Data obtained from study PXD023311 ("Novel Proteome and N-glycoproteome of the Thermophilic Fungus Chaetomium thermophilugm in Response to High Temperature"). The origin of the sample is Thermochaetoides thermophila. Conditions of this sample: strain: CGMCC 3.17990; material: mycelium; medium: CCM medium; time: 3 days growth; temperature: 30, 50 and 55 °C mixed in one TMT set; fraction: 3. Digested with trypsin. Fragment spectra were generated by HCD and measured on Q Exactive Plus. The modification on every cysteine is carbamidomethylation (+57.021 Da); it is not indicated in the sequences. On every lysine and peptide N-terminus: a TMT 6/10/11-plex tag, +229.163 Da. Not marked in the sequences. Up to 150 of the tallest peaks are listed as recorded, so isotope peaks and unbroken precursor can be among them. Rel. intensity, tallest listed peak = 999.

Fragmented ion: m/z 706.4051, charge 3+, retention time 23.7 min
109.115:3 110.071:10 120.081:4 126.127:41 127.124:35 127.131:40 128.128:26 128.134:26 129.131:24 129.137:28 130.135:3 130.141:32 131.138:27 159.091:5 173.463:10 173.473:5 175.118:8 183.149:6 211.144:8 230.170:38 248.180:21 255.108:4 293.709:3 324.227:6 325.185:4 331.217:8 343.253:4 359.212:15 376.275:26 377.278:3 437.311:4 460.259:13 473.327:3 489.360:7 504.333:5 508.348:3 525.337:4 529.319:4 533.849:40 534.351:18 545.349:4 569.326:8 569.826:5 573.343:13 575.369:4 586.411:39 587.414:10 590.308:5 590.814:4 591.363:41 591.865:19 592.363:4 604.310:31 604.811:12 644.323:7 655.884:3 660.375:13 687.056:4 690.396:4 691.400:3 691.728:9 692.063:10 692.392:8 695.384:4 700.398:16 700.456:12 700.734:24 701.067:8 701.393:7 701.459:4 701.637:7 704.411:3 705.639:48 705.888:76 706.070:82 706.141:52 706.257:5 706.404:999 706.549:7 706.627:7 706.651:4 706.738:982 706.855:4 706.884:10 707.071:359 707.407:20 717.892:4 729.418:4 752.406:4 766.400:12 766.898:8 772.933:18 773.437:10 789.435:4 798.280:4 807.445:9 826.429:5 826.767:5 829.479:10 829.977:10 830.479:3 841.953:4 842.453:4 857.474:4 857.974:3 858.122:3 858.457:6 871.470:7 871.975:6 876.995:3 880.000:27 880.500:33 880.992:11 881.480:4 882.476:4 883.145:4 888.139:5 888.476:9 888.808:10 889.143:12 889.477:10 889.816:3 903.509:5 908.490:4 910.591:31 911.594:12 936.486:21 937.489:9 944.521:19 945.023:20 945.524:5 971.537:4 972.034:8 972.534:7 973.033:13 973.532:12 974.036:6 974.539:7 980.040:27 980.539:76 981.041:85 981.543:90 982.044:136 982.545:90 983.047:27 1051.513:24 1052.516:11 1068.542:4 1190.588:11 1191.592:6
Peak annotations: {"376.28": "y1", "489.36": "y2", "586.41": "y3", "293.71": "y3^2", "700.46": "y4", "910.59": "y6", "533.85": "y7^2", "591.36": "y8^2", "655.88": "y9^2", "729.42": "y10^2", "772.93": "y11^2", "829.48": "y12^2", "880.00": "y13^2", "359.21": "b1", "460.26": "b2", "573.34": "b3", "660.38": "b4", "807.45": "b5", "936.49": "b6", "1051.51": "b7", "604.31": "b8^2", "766.40": "b11^2", "871.47": "b13^2", "525.34": "y7-NH3^2", "789.44": "b5-H2O", "1190.59": "b8-NH3", "644.32": "b9-NH3^2", "331.22": "a1", "545.35": "a3", "908.49": "a6", "700.40": "prec-H2O^3", "700.73": "prec-NH3^3", "706.40": "prec^3", "183.15": "internal-PL-CO", "211.14": "internal-PL", "325.19": "internal-PLN", "120.08": "imm F", "230.17": "tag ion", "126.13": "reporter ion", "127.12": "reporter ion", "127.13": "reporter ion", "128.13": "reporter ion", "128.13": "reporter ion", "129.13": "reporter ion", "129.14": "reporter ion", "130.14": "reporter ion", "130.14": "reporter ion", "131.14": "reporter ion", "377.28": "y1 iso1", "534.35": "y7^2 iso1", "587.41": "y3 iso1", "591.87": "y8^2 iso1", "592.36": "y8^2 iso2", "604.81": "b8^2 iso1", "701.07": "prec-NH3^3 iso1", "766.90": "b11^2 iso1", "773.44": "y11^2 iso1", "829.98": "y12^2 iso1", "830.48": "y12^2 iso2", "871.98": "b13^2 iso1", "880.50": "y13^2 iso1", "911.59": "y6 iso1", "937.49": "b6 iso1", "1052.52": "b7 iso1", "1191.59": "b8-NH3 iso1"}
Potential peptides:
#1 ETISFEDRPLNPLK (0.99)
Modified residues: only the fixed ones
Formula: C90[13C]8H159N21[15N]2O28
Theoretical neutral mass: 2116.1934 Da
Precursor error: +0.0 ppm
Matched intensity: 44%
Protein's organism: Chaetomium thermophilum
Stretches of unproven order: P9-L10